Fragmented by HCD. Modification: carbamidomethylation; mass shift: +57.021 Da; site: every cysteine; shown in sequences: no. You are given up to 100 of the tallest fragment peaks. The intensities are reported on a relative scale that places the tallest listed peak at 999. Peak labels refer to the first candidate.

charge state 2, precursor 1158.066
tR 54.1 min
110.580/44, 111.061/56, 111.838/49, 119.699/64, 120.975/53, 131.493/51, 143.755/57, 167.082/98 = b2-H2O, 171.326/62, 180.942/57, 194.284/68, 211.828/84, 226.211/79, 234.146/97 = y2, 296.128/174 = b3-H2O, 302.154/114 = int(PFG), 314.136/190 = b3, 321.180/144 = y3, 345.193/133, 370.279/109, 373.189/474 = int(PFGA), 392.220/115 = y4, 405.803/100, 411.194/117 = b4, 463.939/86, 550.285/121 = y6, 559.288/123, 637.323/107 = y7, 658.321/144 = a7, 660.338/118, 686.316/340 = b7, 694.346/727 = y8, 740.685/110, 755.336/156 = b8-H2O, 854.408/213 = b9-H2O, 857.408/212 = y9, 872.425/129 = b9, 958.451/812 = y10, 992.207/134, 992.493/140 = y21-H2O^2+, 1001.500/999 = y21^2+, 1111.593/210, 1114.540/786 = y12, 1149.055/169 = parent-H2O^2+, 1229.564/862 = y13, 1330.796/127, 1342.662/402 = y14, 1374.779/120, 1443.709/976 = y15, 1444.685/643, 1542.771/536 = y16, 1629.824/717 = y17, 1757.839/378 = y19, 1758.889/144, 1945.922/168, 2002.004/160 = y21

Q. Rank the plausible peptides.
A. PSEPFGASVTIDGVTYGSGTASSK, probability 99%

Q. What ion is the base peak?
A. The signal at m/z 1001.500 is annotated y21^2+: the last 21 residues (PFGASVTIDGVTYGSGTASSK), charge 2+.

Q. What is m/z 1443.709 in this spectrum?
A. m/z 1443.709, ion y15, the last 15 residues (TIDGVTYGSGTASSK), charge 1+.